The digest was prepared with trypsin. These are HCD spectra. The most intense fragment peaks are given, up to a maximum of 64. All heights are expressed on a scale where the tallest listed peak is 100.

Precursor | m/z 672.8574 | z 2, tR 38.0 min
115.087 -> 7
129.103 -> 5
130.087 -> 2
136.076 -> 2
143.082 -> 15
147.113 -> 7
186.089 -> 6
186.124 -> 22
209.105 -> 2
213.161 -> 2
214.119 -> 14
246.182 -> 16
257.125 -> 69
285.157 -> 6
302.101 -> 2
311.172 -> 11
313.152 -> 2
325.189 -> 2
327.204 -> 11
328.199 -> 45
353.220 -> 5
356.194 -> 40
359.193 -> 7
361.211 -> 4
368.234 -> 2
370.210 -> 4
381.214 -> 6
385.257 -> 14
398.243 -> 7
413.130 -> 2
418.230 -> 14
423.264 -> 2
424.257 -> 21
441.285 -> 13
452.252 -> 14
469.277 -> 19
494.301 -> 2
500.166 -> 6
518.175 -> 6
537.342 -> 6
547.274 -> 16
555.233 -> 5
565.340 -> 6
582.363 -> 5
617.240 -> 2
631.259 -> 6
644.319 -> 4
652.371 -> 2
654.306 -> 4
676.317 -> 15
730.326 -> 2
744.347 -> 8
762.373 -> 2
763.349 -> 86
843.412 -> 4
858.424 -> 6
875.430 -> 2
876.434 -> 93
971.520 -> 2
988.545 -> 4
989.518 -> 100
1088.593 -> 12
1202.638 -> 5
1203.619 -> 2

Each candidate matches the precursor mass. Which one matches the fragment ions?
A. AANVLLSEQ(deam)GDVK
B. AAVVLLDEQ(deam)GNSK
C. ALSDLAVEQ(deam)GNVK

A

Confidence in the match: very strong, 99%
Ions assigned: y1 at 147.11, y2 at 246.18, y3 at 361.21, y4 at 418.23, y5 at 547.27, y6 at 676.32, y7 at 763.35, y8 at 876.43, y9 at 989.52, y10 at 1088.59, y11 at 1202.64, b2 at 143.08, b3 at 257.13, b4 at 356.19, b5 at 469.28, b6 at 582.36, y1-H2O at 129.10, y1-NH3 at 130.09, y8-H2O at 858.42, b5-NH3 at 452.25, b6-NH3 at 565.34, b7-NH3 at 652.37, a2 at 115.09, a4 at 328.20, a5 at 441.29, int(AN) at 186.09, int(NV-CO) at 186.12, int(VL) at 213.16, int(NV) at 214.12, int(ANV) at 285.16, int(Q(deam)GD) at 302.10, int(NVL) at 327.20, int(ANVL) at 398.24